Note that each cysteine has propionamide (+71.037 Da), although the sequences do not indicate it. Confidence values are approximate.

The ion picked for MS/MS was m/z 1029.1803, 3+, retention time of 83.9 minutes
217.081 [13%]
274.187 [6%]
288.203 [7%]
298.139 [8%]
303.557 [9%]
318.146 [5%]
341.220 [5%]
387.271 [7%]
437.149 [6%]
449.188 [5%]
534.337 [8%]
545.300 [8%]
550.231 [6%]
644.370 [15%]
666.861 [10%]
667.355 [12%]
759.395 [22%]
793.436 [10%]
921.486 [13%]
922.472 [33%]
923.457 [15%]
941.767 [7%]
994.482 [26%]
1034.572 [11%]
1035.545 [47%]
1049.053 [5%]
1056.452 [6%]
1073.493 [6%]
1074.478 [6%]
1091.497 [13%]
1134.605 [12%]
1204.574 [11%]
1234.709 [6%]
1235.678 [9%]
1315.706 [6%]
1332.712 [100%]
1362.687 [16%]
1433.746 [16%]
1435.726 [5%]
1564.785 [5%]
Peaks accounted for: 1332.712 -> y11, 1035.545 -> y8, 922.472 -> y7, 759.395 -> y6, 1433.746 -> y12, 644.370 -> y5, 1091.497 -> b10, 217.081 -> b2, 1134.605 -> y9, 1204.574 -> b11, 666.861 -> y11 2+, 1235.678 -> y10, 545.300 -> y4, 288.203 -> y2, 437.149 -> int GM(+15.99)MT, 1073.493 -> b10-H2O, 1315.706 -> y11-NH3, 1074.478 -> b10-NH3, 1564.785 -> y13, 341.220 -> int QVI, 318.146 -> int LGM(+15.99), 449.188 -> int LGM(+15.99)M
Putative peptide: SELSGNFEQVILGM(+15.99)MTPTVLYDVQELR
How sure: 0.80
Other contenders: SELSGNFEQVILGMM(+15.99)TPTVLYDVQELR (0.15)
Positional isomers that this scan does not fully resolve.
Source protein: Annexin A4 (ANXA4, P13214)
Taxon: Bos taurus
Measured neutral mass: 3084.519 Da

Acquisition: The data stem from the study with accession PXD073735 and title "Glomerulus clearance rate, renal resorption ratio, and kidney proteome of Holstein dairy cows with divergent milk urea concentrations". Sample: Bos taurus. Conditions of this sample: strain: German Holstein; material: kidney cortex and medulla; medium: total mixed ration, 15% crude protein. The enzyme used for digestion was trypsin. Instrument: Q Exactive HF.